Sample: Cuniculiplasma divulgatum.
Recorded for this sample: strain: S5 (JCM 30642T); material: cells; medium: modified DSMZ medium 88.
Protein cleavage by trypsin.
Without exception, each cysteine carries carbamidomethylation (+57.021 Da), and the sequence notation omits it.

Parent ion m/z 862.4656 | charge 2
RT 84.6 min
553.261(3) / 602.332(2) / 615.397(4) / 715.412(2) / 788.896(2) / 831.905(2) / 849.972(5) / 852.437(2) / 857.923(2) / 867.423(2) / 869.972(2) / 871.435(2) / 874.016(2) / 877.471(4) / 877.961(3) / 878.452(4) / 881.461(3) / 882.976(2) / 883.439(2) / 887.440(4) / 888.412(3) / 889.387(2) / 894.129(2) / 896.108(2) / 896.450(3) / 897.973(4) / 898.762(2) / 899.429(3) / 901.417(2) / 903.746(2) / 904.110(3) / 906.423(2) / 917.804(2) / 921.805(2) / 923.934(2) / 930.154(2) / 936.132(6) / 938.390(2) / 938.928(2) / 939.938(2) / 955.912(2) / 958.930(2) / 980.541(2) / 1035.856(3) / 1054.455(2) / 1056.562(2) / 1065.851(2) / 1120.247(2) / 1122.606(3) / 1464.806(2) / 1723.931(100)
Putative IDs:
  IFNNLLLELTGFDSK (90%)
Matched intensity: 51%; Precursor neutral mass: 1722.917 Da; Residues whose order the peaks leave open: I1-L5, E8-T10, G11-K15
Labelled peaks:
ion	m/z
y5	553.261
b5	602.332
b6	715.412
y8	896.450
y10	1122.606
prec	1723.931